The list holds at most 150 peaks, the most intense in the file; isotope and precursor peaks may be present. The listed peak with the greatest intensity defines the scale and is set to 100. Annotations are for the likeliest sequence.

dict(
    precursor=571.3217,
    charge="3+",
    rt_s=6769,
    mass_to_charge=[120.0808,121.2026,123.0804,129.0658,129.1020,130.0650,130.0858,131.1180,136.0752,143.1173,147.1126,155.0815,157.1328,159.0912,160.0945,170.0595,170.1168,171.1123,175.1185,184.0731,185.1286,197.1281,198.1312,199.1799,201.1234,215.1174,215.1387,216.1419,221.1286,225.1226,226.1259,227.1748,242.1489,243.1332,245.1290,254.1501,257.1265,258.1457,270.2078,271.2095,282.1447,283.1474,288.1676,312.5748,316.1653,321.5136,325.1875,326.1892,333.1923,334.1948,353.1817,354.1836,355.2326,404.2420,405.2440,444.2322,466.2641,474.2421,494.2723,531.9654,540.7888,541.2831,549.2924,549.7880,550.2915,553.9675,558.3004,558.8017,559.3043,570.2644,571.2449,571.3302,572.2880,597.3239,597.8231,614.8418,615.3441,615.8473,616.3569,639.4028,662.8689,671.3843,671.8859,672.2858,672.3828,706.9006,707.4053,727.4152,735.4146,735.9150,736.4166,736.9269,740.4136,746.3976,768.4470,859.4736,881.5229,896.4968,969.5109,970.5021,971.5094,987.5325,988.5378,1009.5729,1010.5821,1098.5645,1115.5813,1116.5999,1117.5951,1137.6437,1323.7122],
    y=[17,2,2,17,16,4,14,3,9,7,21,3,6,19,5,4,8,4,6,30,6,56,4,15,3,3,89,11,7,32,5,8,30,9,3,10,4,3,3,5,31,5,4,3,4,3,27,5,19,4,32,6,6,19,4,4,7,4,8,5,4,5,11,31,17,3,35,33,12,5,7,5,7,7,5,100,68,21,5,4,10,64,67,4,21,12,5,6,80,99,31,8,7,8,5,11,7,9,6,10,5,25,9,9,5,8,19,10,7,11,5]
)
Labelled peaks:
  129.07 int. GA
  129.10 y1-H2O
  130.09 y1-NH3
  143.12 int. IG-CO
  147.11 y1
  157.13 int. AL-CO
  159.09 immonium W
  160.09 immonium W isotope
  171.11 int. IG
  185.13 int. AL
  199.18 int. LL-CO
  215.14 a2
  216.14 a2 isotope
  225.12 b2-H2O
  226.13 b2-H2O isotope
  227.17 int. LL
  242.15 int. LQ
  243.13 b2
  257.13 int. QQ
  282.14 b3-H2O
  283.15 b3-H2O isotope
  316.17 y2-NH3
  333.19 y2
  334.19 y2 isotope
  353.18 b4-H2O
  354.18 b4-H2O isotope
  355.23 int. LLQ
  466.26 b5-H2O
  494.27 y7²⁺
  549.29 y8-H2O²⁺
  549.79 y8-NH3²⁺
  550.29 y8-NH3²⁺ isotope
  558.30 y8²⁺
  558.80 y8²⁺ isotope
  559.30 y8²⁺ 2nd isotope
  614.84 y9²⁺
  615.34 y9²⁺ isotope
  615.85 y9²⁺ 2nd isotope
  662.87 y10-NH3²⁺
  671.38 y10²⁺
  671.89 y10²⁺ isotope
  672.38 y10²⁺ 2nd isotope
  706.90 y11²⁺
  707.41 y11²⁺ isotope
  735.41 y12²⁺
  735.92 y12²⁺ isotope
  736.42 y12²⁺ 2nd isotope
  746.40 y5
  859.47 y6
  969.51 y7-H2O
  970.50 y7-NH3
  971.51 y7-NH3 isotope
  987.53 y7
  988.54 y7 isotope
  1098.56 y8-NH3
  1115.58 y8
Candidate sequences:
1. EIGALLQQLREQWK | almost certain, 99%
Modified residues: none; Molecular formula: C77H126N22O22; Calculated mass: 1710.9417 Da; Protein: CCA tRNA nucleotidyltransferase 1, mitochondrial (Trnt1, Q8K1J6); Protein's organism: Mus musculus

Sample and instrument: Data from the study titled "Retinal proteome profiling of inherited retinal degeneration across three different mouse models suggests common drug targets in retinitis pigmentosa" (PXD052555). Organism: Mus musculus. Frozen retinas ground in liquid nitrogen, lysed in SDC buffer, reduced with TCEP, alkylated with chloroacetamide, digested with Lys-C and trypsin, desalted on C18; label-free DDA LC-MS/MS on Q Exactive, MaxQuant/MaxLFQ quantification. Conditions of this sample: material: retina; genotype: wild type; health: healthy; time: postnatal day 38; setting: dark rearing to postnatal day 28, then cyclic light rearing for 9 days; sex: male. Enzymatic digestion was performed using trypsin. Acquisition details: instrument Q Exactive, fragmentation HCD.